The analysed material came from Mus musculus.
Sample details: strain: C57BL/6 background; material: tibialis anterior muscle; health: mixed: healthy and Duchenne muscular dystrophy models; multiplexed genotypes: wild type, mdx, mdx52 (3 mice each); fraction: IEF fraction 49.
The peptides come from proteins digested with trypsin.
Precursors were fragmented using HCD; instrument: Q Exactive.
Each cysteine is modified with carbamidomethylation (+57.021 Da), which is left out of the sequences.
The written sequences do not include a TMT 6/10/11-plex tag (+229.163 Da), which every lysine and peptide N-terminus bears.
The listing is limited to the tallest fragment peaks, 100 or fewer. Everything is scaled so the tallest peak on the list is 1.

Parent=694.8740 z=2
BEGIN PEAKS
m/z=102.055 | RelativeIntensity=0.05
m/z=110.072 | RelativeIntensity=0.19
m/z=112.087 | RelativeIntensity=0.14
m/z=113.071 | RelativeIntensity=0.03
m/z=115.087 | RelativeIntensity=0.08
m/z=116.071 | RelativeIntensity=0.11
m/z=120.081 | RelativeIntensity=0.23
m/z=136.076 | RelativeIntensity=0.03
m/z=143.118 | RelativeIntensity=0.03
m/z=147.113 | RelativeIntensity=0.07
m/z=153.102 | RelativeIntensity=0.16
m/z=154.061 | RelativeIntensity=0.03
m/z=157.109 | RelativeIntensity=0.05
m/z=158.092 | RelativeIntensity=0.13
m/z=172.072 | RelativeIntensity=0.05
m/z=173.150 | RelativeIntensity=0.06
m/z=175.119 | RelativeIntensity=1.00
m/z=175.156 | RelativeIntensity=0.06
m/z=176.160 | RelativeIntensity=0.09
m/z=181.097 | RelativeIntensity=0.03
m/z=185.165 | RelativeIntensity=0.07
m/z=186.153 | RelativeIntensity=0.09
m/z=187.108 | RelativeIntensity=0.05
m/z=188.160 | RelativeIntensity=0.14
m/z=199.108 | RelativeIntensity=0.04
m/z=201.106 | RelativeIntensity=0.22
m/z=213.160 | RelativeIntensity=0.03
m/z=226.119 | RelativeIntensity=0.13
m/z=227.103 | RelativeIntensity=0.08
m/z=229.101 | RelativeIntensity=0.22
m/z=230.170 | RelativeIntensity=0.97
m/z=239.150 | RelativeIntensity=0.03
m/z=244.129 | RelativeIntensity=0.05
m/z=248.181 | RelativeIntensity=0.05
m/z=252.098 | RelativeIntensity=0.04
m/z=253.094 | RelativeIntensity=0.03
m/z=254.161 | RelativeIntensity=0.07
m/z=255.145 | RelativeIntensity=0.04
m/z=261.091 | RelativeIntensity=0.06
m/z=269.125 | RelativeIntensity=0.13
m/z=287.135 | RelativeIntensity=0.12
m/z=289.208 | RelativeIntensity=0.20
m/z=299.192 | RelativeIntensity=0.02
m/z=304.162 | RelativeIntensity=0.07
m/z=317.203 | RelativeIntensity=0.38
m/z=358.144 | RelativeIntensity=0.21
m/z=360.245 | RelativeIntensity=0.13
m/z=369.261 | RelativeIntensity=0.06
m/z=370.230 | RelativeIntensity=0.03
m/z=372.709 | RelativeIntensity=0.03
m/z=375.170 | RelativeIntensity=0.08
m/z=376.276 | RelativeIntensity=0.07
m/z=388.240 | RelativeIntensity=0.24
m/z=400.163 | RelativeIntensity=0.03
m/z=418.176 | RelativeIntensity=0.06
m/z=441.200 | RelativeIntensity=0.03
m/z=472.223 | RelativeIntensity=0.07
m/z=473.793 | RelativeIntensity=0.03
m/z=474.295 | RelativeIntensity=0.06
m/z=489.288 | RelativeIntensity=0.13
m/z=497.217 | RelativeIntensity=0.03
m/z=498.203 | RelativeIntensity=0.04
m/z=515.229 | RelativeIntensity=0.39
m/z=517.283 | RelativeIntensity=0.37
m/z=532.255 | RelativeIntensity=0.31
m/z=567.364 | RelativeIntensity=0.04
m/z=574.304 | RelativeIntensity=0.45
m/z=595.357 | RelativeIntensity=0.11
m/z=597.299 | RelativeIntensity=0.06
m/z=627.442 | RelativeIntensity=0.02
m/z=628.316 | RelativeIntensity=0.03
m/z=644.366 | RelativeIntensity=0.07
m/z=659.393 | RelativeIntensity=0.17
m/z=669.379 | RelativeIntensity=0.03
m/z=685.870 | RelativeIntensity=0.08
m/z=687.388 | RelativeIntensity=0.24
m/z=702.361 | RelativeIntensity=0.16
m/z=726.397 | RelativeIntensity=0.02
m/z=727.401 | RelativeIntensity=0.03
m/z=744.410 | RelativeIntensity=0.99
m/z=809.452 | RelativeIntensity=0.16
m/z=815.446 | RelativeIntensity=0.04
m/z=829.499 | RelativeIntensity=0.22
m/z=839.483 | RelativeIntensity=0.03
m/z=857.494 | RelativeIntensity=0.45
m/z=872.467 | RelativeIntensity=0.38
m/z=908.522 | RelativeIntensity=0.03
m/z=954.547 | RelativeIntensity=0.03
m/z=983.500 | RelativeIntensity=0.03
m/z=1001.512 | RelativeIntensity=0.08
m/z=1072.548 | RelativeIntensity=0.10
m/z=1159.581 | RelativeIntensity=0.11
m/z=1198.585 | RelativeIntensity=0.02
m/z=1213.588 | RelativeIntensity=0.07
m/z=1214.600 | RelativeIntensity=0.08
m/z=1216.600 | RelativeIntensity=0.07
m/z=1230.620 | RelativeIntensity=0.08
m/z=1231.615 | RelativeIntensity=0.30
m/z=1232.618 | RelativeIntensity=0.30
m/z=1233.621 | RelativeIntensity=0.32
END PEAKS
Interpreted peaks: 175.12: y1 +R | 304.16: y2 +E | 532.26: y4 +PM | 702.36: y6 +GL | 815.45: y7 +I | 872.47: y8 +G | 1001.51: y9 +E | 1072.55: y10 +A | 317.20: b1 +S | 388.24: b2 +A | 517.28: b3 +E | 574.30: b4 +G | 687.39: b5 +I | 744.41: b6 +G | 857.49: b7 +L | 954.55: b8 +P | 157.11: y1-H2O | 158.09: y1-NH3 | 287.14: y2-NH3 | 418.18: y3-NH3 | 515.23: y4-NH3 | 628.32: y5-NH3 | 983.50: y9-H2O | 370.23: b2-H2O | 669.38: b5-H2O | 726.40: b6-H2O | 839.48: b7-H2O | 289.21: a1 | 360.25: a2 | 489.29: a3 | 659.39: a5 | 829.50: a7 | 685.87: p-H2O++ | 201.11: int. PM-CO | 229.10: int. PM | 261.09: int. ME | 358.14: int. PME | 102.06: immonium E | 112.09: immonium R-NH3 | 230.17: tag ion
What it could be:
* SAEGIGLPMER (confidence 0.99)
Modifications: only the fixed ones | Chemical formula: C56[13C]4H102N15[15N]O19S | Mass error: +0.1 ppm | Intensity explained: 66% | Bonds covered: 10 of 10 | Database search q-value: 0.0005 | Protein match: Supervillin (Svil, Q8K4L3) | Position in protein: 581-591 | Taxon: Mus musculus | Measured neutral mass: 1387.733 Da